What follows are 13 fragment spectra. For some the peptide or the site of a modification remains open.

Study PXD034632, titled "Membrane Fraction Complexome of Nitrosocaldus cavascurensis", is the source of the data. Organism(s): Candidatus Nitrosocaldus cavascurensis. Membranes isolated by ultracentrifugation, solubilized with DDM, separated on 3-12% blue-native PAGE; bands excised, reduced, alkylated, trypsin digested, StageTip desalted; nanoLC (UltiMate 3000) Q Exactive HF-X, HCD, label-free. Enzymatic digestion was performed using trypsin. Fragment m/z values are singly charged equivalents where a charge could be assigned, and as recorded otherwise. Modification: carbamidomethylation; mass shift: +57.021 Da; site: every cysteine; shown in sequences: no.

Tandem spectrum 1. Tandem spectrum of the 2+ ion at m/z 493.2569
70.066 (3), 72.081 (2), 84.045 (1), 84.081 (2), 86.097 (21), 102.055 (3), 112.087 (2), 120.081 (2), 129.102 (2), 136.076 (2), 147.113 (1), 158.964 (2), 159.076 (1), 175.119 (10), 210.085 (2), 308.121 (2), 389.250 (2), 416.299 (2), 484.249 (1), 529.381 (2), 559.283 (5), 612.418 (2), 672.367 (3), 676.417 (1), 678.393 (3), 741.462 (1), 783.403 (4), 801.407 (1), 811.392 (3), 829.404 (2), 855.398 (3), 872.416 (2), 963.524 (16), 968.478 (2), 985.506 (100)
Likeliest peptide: IGDNILYR + a sodium ion in place of a proton (+21.982 Da) (site open) - outside chance
Peak identities:
86.097 → imm(L/I)
112.087 → imm(R-NH3)
136.076 → imm(Y)
175.119 → y1
308.121 → b3
484.249 → prec-H2O^2
678.393 → y5
783.403 → a7
811.392 → b7
855.398 → y7-NH3
872.416 → y7
985.506 → prec

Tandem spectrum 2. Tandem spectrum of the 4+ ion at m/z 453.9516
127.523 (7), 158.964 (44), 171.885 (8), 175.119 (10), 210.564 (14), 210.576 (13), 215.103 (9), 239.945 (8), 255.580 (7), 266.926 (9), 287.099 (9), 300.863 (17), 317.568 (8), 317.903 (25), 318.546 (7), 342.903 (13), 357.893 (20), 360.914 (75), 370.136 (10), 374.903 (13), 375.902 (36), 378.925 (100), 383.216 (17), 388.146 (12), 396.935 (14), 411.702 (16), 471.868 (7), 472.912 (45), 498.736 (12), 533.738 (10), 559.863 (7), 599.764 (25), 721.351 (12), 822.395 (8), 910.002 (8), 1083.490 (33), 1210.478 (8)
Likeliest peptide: N(deam)GNTQVDSSSTSNHHAR - favoured; NGN(deam)TQVDSSSTSNHHAR - outside chance
From protein: Signal peptidase I (NCAV_0292, A0A2K5APB7) | Species: Candidatus Nitrosocaldus
Peak identities for the leading candidate:
175.119 → y1
287.099 → b3
370.136 → b4-H2O
383.216 → y3
388.146 → b4
411.702 → y7^2
498.736 → y9^2
533.738 → y10-NH3^2
599.764 → y11^2
721.351 → y6
822.395 → y7
1083.490 → y10

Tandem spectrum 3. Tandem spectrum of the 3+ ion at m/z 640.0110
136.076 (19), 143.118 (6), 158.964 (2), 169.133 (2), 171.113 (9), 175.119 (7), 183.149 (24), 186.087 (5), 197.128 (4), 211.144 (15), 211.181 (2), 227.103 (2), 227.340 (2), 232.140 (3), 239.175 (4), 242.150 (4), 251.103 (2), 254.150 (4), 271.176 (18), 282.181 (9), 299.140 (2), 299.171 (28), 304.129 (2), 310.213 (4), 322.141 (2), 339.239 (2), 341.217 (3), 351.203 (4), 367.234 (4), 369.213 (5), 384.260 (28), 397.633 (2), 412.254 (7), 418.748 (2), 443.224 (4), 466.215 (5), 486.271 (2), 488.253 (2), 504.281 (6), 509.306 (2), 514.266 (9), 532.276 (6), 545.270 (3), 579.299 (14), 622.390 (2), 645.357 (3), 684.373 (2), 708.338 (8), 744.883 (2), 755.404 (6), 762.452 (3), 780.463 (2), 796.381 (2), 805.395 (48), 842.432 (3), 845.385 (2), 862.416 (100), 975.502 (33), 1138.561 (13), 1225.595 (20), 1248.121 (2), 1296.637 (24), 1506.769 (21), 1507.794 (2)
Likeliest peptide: LGAGIPIASYIGPEIN(-nh3)GHR - favoured
Peak identities:
136.076 → imm(Y)
143.118 → a2
171.113 → b2
175.119 → y1
183.149 → internal IP-CO
186.087 → internal GAG
211.144 → internal IP
227.103 → internal PE
242.150 → b3
251.103 → internal SY
271.176 → a4
282.181 → internal PIA
299.171 → b4
304.129 → internal ASY-H2O
322.141 → internal ASY
369.213 → internal PIAS
384.260 → a5
412.254 → b5
466.215 → y4
488.253 → y9^2
509.306 → b6
532.276 → internal PIASY
579.299 → y5
622.390 → b7
645.357 → internal PIASYI
708.338 → y6
744.883 → y14-H2O^2
762.452 → b9-H2O
780.463 → b9
805.395 → y7
845.385 → y8-NH3
862.416 → y8
975.502 → y9
1138.561 → y10
1225.595 → y11
1296.637 → y12
1506.769 → y14

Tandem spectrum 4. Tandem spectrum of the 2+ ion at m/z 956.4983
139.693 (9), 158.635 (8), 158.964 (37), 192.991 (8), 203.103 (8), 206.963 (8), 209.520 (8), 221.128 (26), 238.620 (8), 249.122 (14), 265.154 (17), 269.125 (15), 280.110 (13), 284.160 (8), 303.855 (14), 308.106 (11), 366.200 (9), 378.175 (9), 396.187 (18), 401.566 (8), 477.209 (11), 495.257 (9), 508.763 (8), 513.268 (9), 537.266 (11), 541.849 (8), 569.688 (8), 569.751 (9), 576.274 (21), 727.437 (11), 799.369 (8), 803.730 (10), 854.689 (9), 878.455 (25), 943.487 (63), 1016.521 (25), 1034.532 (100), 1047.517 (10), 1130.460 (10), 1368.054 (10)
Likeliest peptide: CFKPSTLTVPAGSTVTFV - uncertain
Peak identities:
265.154 → y2
280.110 → a2
308.106 → b2
366.200 → y3
508.763 → b9-H2O^2
513.268 → internal PAGSTV
878.455 → y9
1016.521 → b9-H2O
1034.532 → b9

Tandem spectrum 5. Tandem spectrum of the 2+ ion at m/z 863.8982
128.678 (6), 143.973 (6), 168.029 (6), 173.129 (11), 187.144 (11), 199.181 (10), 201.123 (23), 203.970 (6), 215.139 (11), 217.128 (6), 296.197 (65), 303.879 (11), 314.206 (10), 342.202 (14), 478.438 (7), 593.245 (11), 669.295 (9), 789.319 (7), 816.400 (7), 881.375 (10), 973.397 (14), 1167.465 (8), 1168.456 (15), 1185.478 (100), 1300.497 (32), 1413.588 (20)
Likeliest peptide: VTIIDPDANRDPDGND - probable
Mods: none | Precursor mass error: +0.7 ppm | Matched intensity: 82% | From protein: Putative Surface associated S-layer protein (NCAV_0187, A0A2K5AP30) | Species: Candidatus Nitrosocaldus
Peak identities:
173.129 → a2
187.144 → internal TI-CO
201.123 → b2
215.139 → internal TI
296.197 → b3-H2O
314.206 → b3
342.202 → internal IID
593.245 → y11^2
669.295 → internal PDANRD
973.397 → y9
1167.465 → y11-H2O
1168.456 → y11-NH3
1185.478 → y11
1300.497 → y12
1413.588 → y13

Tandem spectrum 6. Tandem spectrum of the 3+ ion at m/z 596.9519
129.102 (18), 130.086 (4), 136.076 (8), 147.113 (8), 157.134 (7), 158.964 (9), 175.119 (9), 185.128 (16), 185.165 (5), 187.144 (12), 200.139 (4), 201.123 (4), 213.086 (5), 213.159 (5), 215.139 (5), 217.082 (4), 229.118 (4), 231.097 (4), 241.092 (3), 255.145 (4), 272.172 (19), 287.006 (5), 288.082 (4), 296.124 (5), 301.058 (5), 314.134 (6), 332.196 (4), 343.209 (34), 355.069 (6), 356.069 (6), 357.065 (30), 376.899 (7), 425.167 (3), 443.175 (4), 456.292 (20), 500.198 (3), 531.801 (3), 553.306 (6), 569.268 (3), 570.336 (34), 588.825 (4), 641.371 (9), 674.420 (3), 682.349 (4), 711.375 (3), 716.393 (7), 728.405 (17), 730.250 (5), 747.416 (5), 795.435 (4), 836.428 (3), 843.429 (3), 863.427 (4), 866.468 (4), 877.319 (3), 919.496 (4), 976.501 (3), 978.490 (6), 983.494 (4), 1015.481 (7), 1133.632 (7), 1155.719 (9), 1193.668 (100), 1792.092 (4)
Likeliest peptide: IAFPDTEGN(deam)DSANIAPR - probable
Mods: deamidation on N9 | Precursor mass error: +0.7 ppm | Matched intensity: 38% | From protein: Uncharacterized protein (NCAV_1579, A0A2K5AT13) | Species: Candidatus Nitrosocaldus
Peak identities:
157.134 → a2
175.119 → y1
185.128 → b2
255.145 → y2-NH3
272.172 → y2
288.082 → internal GN(deam)D
296.124 → internal PDT-H2O
314.134 → internal PDT
332.196 → b3
343.209 → y3
443.175 → internal PDTE
456.292 → y4
500.198 → internal PDTEG
553.306 → y5-NH3
570.336 → y5
641.371 → y6
711.375 → y7-NH3
728.405 → y7
843.429 → y8
1015.481 → y10

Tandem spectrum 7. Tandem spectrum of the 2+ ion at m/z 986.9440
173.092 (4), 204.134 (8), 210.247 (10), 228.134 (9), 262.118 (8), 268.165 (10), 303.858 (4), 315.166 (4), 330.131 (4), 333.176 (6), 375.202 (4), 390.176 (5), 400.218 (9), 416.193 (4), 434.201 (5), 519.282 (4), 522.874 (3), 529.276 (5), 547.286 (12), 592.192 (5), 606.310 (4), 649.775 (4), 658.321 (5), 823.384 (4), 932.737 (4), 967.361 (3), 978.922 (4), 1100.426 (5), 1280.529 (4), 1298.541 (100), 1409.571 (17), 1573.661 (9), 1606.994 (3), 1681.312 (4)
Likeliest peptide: ATINFQPTM(diox)DDTSSVEGK - probable
Mods: dioxidation on M9 | Precursor mass error: +0.1 ppm | Matched intensity: 80% | From protein: Putative S-layer domain protein (NCAV_1577, A0A2K5ASX3) | Species: Candidatus Nitrosocaldus
Peak identities:
173.092 → b2
204.134 → y2
228.134 → internal IN
262.118 → internal NF
268.165 → b3-H2O
315.166 → y3-H2O
333.176 → y3
375.202 → internal INF
390.176 → internal NFQ
400.218 → b4
519.282 → y5
529.276 → b5-H2O
547.286 → b5
592.192 → internal PTM(diox)DD
606.310 → y6
649.775 → y12^2
658.321 → b6-NH3
1280.529 → y12-H2O
1298.541 → y12
1409.571 → y13-NH3
1573.661 → y14

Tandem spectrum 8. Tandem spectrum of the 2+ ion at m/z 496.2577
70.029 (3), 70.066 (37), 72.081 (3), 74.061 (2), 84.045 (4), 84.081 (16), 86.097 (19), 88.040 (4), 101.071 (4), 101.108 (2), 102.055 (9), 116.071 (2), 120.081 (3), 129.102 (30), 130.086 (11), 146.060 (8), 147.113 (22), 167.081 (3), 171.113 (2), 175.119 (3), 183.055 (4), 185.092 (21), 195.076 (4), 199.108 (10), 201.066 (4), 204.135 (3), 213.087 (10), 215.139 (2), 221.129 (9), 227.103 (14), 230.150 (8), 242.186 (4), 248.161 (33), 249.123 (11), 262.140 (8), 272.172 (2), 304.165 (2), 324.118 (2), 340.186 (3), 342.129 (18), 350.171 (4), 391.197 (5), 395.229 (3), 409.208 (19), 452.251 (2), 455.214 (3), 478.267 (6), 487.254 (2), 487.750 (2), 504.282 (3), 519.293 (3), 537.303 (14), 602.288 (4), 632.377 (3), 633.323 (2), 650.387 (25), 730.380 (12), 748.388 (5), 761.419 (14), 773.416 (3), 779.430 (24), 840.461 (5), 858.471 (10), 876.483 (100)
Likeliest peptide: DPEIKFDK - secure
Mods: none | Precursor mass error: -1.4 ppm | Matched intensity: 78% | From protein: Putative Surface associated S-layer protein (NCAV_0187, A0A2K5AP30) | Species: Candidatus Nitrosocaldus
Peak identities:
70.066 → imm(P)
84.045 → imm(E-H2O)
84.081 → imm(K-NH3)
86.097 → imm(L/I)
88.040 → a1
101.108 → imm(K)
102.055 → imm(E)
120.081 → imm(F)
129.102 → y1-H2O
130.086 → y1-NH3
147.113 → y1
185.092 → a2
195.076 → b2-H2O
199.108 → internal PE-CO
213.087 → b2
227.103 → internal PE
242.186 → internal IK
262.140 → y2
324.118 → b3-H2O
340.186 → internal PEI
342.129 → b3
391.197 → y3-H2O
409.208 → y3
455.214 → b4
487.254 → prec-H2O^2
487.750 → prec-NH3^2
504.282 → internal IKFD
519.293 → y4-H2O
537.303 → y4
632.377 → y5-H2O
650.387 → y5
730.380 → b6
761.419 → y6-H2O
779.430 → y6
858.471 → y7-H2O
876.483 → y7

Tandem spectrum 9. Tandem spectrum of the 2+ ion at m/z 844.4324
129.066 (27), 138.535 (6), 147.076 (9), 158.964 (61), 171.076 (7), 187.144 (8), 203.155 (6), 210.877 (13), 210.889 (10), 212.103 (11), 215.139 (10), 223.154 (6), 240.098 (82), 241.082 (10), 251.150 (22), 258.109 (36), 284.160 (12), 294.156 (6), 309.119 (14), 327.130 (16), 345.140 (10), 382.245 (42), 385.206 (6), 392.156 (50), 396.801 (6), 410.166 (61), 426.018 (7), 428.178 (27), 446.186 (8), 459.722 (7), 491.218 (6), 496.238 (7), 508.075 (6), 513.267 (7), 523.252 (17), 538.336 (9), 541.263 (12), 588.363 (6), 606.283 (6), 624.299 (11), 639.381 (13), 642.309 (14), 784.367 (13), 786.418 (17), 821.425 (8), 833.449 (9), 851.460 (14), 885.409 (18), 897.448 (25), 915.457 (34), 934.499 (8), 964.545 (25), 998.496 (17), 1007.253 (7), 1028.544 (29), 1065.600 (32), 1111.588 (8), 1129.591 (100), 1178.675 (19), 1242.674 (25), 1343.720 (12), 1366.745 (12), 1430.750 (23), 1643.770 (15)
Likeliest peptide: EQSTITLEM(ox)TGVHII - secure
Mods: oxidation on M9 | Precursor mass error: +0.2 ppm | Matched intensity: 57% | From protein: Putative adhesin (NCAV_1344, A0A2K5AS86) | Species: Candidatus Nitrosocaldus
Peak identities:
187.144 → internal TI-CO
215.139 → internal TI
223.154 → internal HI-CO
240.098 → b2-H2O
241.082 → b2-NH3
251.150 → internal HI
258.109 → b2
294.156 → internal GVH
327.130 → b3-H2O
345.140 → b3
382.245 → y3
428.178 → b4-H2O
446.186 → b4
491.218 → internal TLEM(ox)
538.336 → y5
541.263 → b5-H2O
639.381 → y6
642.309 → b6-H2O
786.418 → y7
851.460 → y8-CH4SO
897.448 → y8-H2O
915.457 → y8
964.545 → y9-CH4SO
1028.544 → y9
1111.588 → y10-H2O
1129.591 → y10
1178.675 → y11-CH4SO
1242.674 → y11
1343.720 → y12
1430.750 → y13

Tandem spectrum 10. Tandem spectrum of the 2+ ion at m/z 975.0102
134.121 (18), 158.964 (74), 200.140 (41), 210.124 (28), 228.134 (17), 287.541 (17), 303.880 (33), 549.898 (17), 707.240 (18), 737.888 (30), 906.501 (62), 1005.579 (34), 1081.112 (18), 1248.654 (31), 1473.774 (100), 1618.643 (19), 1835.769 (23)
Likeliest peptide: QVFTPQNEVGVEFLSVR - probable
Mods: none | Precursor mass error: +0.2 ppm | Matched intensity: 54% | From protein: Uncharacterized protein (NCAV_1162, A0A2K5ARU7) | Species: Candidatus Nitrosocaldus
Peak identities:
200.140 → a2
210.124 → b2-H2O
228.134 → b2
906.501 → y8
1005.579 → y9
1248.654 → y11
1473.774 → y13

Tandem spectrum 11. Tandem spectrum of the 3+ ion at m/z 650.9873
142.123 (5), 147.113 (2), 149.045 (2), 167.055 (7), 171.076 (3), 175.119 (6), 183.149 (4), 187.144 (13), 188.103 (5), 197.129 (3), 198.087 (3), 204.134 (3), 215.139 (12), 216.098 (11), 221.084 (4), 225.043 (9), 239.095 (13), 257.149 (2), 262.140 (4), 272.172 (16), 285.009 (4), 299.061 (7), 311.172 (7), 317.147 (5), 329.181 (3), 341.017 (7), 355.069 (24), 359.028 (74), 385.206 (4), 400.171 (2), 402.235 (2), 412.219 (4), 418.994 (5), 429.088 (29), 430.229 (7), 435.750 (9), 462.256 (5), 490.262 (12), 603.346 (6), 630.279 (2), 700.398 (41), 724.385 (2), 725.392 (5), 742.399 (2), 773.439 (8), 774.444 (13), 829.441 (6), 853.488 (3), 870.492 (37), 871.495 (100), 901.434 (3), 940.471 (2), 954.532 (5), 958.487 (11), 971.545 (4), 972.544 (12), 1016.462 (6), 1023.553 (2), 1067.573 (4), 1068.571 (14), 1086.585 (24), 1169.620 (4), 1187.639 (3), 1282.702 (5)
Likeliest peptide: EFKGM(ox)LN(deam)GVEEPITVDR - favoured
Peak identities:
175.119 → y1
490.262 → y4
603.346 → y5
700.398 → y6
829.441 → y7
940.471 → y8-H2O
958.487 → y8

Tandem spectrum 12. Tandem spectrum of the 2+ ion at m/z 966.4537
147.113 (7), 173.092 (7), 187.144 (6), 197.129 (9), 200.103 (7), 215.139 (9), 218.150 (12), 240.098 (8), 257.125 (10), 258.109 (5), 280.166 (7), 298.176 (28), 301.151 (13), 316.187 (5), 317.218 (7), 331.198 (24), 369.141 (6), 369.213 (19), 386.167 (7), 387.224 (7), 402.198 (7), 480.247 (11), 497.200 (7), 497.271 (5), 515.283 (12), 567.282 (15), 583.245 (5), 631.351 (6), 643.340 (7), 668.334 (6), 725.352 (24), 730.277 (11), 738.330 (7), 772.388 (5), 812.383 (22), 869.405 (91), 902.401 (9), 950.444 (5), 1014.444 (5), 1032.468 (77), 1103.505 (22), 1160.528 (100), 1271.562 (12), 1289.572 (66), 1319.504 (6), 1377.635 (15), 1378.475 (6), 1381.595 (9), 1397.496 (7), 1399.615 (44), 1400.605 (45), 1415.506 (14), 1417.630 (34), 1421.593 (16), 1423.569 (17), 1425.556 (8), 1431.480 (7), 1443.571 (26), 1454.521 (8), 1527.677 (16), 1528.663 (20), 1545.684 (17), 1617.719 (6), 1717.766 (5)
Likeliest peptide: LTTAQQEGAYGSGTSM(diox)VAK - probable
Mods: dioxidation on M16 | Precursor mass error: -0.7 ppm | Matched intensity: 78% | From protein: PDGLE domain-containing protein (NCAV_0486, A0A2K5APZ8) | Species: Candidatus Nitrosocaldus
Peak identities:
147.113 → y1
173.092 → internal TA
187.144 → a2
197.129 → b2-H2O
200.103 → internal AQ
215.139 → b2
218.150 → y2
240.098 → internal QE-H2O
257.125 → internal QQ
258.109 → internal QE
298.176 → b3-H2O
301.151 → internal TAQ
316.187 → b3
317.218 → y3
369.213 → b4-H2O
386.167 → internal QQE
387.224 → b4
402.198 → internal TTAQ
480.247 → y4
497.271 → b5-H2O
515.283 → b5
567.282 → y5
643.340 → b6
668.334 → y6
725.352 → y7
772.388 → b7
812.383 → y8
869.405 → y9
1032.468 → y10
1103.505 → y11
1160.528 → y12
1271.562 → y13-H2O
1289.572 → y13
1399.615 → y14-H2O
1400.605 → y14-NH3
1417.630 → y14
1527.677 → y15-H2O
1528.663 → y15-NH3
1545.684 → y15
1717.766 → y17

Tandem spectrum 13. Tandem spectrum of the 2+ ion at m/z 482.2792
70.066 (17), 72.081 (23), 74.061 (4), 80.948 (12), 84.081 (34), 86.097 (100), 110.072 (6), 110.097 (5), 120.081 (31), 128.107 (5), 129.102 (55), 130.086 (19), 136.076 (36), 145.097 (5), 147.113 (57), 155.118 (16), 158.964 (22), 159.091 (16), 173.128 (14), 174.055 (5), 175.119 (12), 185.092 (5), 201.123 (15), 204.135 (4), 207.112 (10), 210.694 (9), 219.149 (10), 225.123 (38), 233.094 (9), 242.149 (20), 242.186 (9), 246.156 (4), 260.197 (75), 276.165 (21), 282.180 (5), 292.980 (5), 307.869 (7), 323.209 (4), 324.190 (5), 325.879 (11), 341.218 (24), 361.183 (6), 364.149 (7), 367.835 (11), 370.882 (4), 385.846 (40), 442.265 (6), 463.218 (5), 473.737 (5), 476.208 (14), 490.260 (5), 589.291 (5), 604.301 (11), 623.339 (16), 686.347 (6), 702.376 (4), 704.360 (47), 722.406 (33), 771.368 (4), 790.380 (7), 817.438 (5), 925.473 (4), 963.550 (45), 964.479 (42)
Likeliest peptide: (+26)-SKVTFDLK - favoured
Peak identities:
72.081 → imm(V)
74.061 → imm(T)
84.081 → imm(K-NH3)
86.097 → imm(L/I)
120.081 → imm(F)
129.102 → y1-H2O
130.086 → y1-NH3
147.113 → y1
173.128 → internal VT-CO
201.123 → internal VT
225.123 → b2-NH3
242.149 → b2
242.186 → y2-H2O
260.197 → y2
323.209 → b3-H2O
324.190 → b3-NH3
341.218 → b3
364.149 → internal TFD
442.265 → b4
463.218 → internal VTFD
623.339 → y5
686.347 → b6-H2O
704.360 → b6
722.406 → y6
817.438 → b7
963.550 → prec